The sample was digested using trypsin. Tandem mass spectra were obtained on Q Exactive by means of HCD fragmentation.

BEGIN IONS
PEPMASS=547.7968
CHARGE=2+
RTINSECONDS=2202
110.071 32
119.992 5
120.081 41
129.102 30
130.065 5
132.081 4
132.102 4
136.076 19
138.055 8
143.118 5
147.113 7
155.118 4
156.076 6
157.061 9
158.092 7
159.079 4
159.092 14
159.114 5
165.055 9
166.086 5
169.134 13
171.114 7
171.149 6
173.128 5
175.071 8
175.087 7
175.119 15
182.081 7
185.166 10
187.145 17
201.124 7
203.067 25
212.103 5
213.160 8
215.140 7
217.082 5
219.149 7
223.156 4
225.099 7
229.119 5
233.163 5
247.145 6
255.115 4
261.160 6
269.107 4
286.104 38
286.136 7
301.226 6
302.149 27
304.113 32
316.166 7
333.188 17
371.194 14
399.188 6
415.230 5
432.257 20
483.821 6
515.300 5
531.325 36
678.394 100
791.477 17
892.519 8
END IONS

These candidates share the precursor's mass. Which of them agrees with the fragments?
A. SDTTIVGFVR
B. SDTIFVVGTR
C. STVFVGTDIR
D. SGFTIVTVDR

SDTIFVVGTR, choice B. Number of matched b and y ions: 5 for A, 9 for B, 1 for C and 1 for D.

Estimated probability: 0.99
Fragment annotation:
y6: 678.394
F immonium: 120.081
b3-H2O: 286.104
y5: 531.325
b3: 304.113
b2: 203.067
y4: 432.257
internal-TI-CO: 187.145
y7: 791.477
y3: 333.188
y1: 175.119
a2: 175.071
y8: 892.519
internal-TI: 215.140
internal-FV-CO: 219.149
y3-NH3: 316.166
y1-NH3: 158.092
internal-IF: 261.160
b4-H2O: 399.188
internal-FV: 247.145
internal-IF-CO: 233.163
internal-DT: 217.082
y4-NH3: 415.230